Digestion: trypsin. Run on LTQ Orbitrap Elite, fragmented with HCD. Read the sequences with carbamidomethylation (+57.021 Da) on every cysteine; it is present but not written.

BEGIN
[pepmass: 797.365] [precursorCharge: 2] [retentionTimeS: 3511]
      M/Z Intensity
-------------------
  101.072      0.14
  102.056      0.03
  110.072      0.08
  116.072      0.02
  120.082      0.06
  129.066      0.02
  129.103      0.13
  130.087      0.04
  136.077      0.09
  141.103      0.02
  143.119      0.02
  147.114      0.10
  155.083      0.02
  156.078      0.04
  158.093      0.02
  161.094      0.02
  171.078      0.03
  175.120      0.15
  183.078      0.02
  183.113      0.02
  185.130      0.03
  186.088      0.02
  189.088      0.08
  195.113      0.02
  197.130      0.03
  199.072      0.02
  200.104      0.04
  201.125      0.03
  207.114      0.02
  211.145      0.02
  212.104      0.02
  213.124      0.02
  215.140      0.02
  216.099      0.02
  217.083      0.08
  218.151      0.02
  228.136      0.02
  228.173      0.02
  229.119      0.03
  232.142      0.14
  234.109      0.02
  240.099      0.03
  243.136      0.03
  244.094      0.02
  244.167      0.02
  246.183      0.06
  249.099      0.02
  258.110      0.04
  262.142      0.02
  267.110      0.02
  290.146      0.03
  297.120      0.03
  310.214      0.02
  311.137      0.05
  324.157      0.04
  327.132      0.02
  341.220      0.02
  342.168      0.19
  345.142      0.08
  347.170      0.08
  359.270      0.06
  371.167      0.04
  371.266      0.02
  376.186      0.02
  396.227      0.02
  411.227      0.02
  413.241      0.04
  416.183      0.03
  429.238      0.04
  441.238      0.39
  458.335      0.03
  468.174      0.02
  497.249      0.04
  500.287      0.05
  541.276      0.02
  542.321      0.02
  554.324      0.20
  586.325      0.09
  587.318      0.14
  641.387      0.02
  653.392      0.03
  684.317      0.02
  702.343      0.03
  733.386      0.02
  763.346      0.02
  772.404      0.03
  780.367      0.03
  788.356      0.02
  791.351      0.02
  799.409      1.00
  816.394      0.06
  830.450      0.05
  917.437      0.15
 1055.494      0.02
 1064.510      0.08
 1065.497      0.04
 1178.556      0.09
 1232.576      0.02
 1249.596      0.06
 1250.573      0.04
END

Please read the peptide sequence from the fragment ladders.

The precursor has m/z 797.365 and charge 2+, which gives a neutral mass of 1592.715 Da.

The y series is read from the C-terminus and starts from water plus a proton (19.018):
y1 175.120: +156.102 = R
y2 290.146: +115.026 = D
y4 500.287: +210.141 = a gap that may be L/I + P (this step gives no order)
y5 587.318: +87.031 = S
y6 702.343: +115.025 = D
y7 816.394: +114.051 = N
y8 917.437: +101.043 = T
y9 1064.510: +147.073 = F
y10 1178.556: +114.046 = N
y11 1249.596: +71.040 = A
Mass difference, last y ion to MH+: 344.13 = residues not identified by this step

Reading the b ions from the N-terminus, with a proton (1.007) as the start:
b2 217.083: +216.076 = a gap that may be D + T, or E + S (this step gives no order)
b3 345.142: +128.059 = Q
b4 416.183: +71.041 = A

Sequence with mass gaps: [216.076 Da]QANFTNDS[210.141 Da]DR.

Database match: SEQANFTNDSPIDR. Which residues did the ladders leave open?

- SE: calculated 216.075, observed 216.076
- PI: calculated 210.137, observed 210.141
Total: 1592.707 Da calculated, 1592.715 Da from the precursor.

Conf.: 99%
Interpreted peaks:
y1	175.120
y8	917.437
y5	587.318
imm. Q	101.072
y10	1178.556
b2	217.083
a2	189.088
b3	345.142
y9	1064.510
y7	816.394
imm. F	120.082
y11	1249.596
y4	500.287
y6	702.343
y2	290.146
b4	416.183
imm. E	102.056
y11-17	1232.576
b3-18	327.132
y1-17	158.093
prec-18^2	788.356
b2-18	199.072